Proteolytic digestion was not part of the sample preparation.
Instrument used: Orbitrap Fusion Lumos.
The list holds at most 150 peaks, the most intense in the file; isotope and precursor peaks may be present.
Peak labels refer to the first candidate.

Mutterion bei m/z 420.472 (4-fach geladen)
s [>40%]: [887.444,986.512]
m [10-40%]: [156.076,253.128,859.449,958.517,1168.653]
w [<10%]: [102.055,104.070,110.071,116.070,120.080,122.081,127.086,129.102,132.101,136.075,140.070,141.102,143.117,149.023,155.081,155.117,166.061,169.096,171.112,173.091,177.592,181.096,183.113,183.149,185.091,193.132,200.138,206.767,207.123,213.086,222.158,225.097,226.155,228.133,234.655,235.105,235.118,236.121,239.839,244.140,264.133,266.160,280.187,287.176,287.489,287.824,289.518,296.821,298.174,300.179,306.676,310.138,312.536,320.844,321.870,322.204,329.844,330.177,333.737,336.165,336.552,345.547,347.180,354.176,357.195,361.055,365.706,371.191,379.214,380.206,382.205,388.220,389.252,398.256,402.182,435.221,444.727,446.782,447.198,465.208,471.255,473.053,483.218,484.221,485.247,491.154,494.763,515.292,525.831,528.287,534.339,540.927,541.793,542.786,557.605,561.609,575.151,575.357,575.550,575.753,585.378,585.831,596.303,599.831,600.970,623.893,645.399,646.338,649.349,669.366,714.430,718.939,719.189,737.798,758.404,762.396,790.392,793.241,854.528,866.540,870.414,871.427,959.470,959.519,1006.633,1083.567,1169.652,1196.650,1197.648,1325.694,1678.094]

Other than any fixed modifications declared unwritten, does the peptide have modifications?
No, nothing to report.

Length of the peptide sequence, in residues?
14 amino acid residues.

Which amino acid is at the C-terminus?
Histidine (H)

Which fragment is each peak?
102.06 -> immonium E; 110.07 -> immonium H; 136.08 -> immonium Y; 141.10 -> a2; 156.08 -> y1; 169.10 -> b2; 177.59 -> y3++; 235.12 -> y2-H2O; 236.12 -> y2-H2O M+1; 253.13 -> y2; 298.17 -> b5++; 336.17 -> y3-H2O; 347.18 -> y6++; 354.18 -> y3; 371.19 -> b6-NH3++; 435.22 -> b7-H2O++; 465.21 -> y4-H2O; 483.22 -> y4; 484.22 -> y4 M+1; 485.25 -> b8-NH3++; 596.30 -> y5; 758.40 -> b6; 762.40 -> b13++; 859.45 -> a7; 870.41 -> b7-NH3; 887.44 -> b7; 958.52 -> a8; 959.52 -> a8 M+1; 986.51 -> b8; 1083.57 -> b9; 1168.65 -> a10; 1169.65 -> a10 M+1; 1196.65 -> b10; 1197.65 -> b10 M+1; 1325.69 -> b11

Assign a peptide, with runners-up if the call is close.
PANRRYEVPLETPH
Confidence: 0.99
Next best: none found

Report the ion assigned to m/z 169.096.
The peak at m/z 169.096 belongs to b2, i.e. the first 2 residues (PA), charge 1+.

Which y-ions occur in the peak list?
y1, y2, y3, y4, y5 and y6.

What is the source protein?
Lysosomal alpha-glucosidase (GAA, P10253, Homo sapiens), residues 186 to 199.